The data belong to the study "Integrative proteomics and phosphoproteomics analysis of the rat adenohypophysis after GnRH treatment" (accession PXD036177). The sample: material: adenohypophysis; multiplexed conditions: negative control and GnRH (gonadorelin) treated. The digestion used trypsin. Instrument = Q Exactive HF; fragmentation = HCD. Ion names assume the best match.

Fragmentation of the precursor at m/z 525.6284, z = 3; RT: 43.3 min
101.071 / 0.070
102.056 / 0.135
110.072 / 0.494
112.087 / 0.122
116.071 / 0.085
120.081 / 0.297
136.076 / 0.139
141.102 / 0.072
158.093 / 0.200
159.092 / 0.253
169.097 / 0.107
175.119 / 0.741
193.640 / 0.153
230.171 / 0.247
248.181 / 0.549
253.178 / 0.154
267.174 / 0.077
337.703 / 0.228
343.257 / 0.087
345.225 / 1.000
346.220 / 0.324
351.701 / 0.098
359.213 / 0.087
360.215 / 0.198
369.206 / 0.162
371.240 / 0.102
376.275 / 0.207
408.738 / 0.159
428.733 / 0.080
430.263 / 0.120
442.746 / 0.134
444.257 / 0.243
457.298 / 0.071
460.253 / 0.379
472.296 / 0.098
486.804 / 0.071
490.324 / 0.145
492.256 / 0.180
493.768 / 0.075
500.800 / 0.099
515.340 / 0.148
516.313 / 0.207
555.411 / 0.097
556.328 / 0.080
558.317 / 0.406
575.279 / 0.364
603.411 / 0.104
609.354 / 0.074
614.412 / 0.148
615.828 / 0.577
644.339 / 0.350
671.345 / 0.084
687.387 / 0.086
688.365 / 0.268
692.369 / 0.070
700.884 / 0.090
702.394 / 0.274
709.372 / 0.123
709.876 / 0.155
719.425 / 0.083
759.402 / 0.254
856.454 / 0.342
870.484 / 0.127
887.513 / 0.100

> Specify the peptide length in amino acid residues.
A total of 11 residues.

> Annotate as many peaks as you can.
y1	175.119
y3	345.225
y4	460.253
y5	575.279
y6	688.365
y7	759.402
y8	856.454
y8++	428.733
b1++	193.640
b2++	267.174
b3	719.425
b3++	360.215
b4++	408.738
b5	887.513
b5++	444.257
b6++	500.800
b7++	558.317
b8++	615.828
b9++	644.339
b10++	700.884
y1-NH3	158.093
y6-NH3	671.345
b2-NH3	516.313
b3-NH3	702.394
b3-NH3++	351.701
b5-NH3	870.484
b10-NH3++	692.369
int PA-CO	141.102
int PA	169.097
imm. R-NH3	112.087
imm. F	120.081
imm. W	159.092
cleaved tag	230.171

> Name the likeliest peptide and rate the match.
{"(+229.16)-RFWPAIDDGLR": "near certain"}

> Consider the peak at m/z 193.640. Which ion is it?
m/z 193.640 = b1++; the first residue (R), charge 2+.

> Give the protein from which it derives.
5'-3' exonuclease PLD3 (Pld3, Q5FVH2), residues 338 to 348.

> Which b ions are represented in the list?
b1, b2, b3, b4, b5, b6, b7, b8, b9 and b10.